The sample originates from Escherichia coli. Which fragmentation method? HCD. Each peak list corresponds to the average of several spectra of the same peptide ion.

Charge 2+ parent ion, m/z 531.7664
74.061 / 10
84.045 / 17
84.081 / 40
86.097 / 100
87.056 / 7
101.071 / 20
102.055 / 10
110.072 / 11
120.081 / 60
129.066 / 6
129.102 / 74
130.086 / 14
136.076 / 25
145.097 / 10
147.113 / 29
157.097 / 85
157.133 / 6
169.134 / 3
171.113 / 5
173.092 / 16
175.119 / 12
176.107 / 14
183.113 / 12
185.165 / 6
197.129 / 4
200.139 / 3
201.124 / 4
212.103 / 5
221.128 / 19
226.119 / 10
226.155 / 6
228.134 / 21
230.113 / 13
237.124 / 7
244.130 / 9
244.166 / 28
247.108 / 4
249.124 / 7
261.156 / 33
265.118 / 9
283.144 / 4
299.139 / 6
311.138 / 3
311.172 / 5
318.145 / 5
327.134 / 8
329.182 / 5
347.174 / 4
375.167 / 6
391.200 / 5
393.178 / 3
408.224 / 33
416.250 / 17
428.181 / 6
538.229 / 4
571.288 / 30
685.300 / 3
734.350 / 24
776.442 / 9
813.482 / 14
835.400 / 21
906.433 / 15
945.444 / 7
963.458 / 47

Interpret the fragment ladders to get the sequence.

Precursor m/z = 531.7664, charge = 2+, neutral mass = 1061.518 Da.

The y series goes from the C-terminus, and its starting value is water plus a proton (19.018):
y1 147.113: +128.095 = K
y2 261.156: +114.043 = N
y3 408.224: +147.068 = F
y4 571.288: +163.064 = Y
y5 734.350: +163.062 = Y
y6 835.400: +101.050 = T
y7 906.433: +71.033 = A
y8 963.458: +57.025 = G
Interval from the last y ion to the full peptide (MH+): 99.07 = V

b series, read from the N-terminus, beginning at a proton (1.007):
b? 157.097: +156.090 = a gap consistent with R, or G + V
b? 228.134: +71.037 = A
b? 329.182: +101.048 = T

The sequence assigned to this spectrum is VGATYYFNK, and its computed mass is 1061.518 Da.

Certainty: confident
Ion assignments:
- 74.061: immonium T
- 84.081: immonium K-NH3
- 87.056: immonium N
- 101.071: internal GA-CO
- 120.081: immonium F
- 129.066: internal GA
- 129.102: a2
- 130.086: y1-NH3
- 136.076: immonium Y
- 145.097: internal AT-CO
- 147.113: y1
- 157.097: b2
- 173.092: internal AT
- 200.139: a3
- 212.103: internal GAT-H2O
- 228.134: b3
- 230.113: internal GAT
- 237.124: internal TY-CO
- 244.130: y2-NH3
- 247.108: internal TY-H2O
- 261.156: y2
- 265.118: internal TY
- 283.144: internal YF-CO
- 299.139: internal YY-CO
- 311.138: internal YF
- 311.172: b4-H2O
- 327.134: internal YY
- 329.182: b4
- 391.200: y3-NH3
- 393.178: internal GATY
- 408.224: y3
- 428.181: internal TYY
- 571.288: y4
- 734.350: y5
- 835.400: y6
- 906.433: y7
- 945.444: y8-H2O
- 963.458: y8